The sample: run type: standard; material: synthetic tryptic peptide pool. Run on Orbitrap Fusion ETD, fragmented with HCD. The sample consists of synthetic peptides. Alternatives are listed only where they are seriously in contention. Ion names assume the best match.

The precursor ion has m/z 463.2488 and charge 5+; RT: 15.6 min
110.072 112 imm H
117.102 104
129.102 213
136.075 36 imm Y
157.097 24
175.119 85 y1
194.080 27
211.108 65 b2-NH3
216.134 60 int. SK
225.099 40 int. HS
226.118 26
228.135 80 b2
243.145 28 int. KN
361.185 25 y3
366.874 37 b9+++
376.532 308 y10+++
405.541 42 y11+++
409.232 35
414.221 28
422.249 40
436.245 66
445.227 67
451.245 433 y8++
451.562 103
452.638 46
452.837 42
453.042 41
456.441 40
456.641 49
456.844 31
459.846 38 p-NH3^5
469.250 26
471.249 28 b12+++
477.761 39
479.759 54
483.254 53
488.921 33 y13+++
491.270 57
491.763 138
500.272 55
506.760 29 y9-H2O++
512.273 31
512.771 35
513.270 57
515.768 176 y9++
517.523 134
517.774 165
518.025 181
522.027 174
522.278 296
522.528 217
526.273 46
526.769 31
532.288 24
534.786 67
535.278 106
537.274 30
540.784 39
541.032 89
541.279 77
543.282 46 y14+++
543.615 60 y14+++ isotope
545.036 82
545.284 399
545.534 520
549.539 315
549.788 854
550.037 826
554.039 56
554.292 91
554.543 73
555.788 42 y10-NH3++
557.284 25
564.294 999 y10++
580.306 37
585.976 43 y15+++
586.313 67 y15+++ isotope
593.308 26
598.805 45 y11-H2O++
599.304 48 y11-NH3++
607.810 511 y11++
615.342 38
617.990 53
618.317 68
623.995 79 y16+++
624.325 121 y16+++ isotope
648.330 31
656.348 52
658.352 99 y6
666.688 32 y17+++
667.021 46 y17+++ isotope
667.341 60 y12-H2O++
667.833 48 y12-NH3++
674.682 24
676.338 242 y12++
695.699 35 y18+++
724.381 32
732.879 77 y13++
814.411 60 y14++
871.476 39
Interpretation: VQSKNKYLHSPESRPVTGER (99%)
PTMs: none
Chemical formula: C99H162N32O32
Share of listed intensity explained: 39%
Bonds covered: 14 of 19
Precursor neutral mass: 2311.208 Da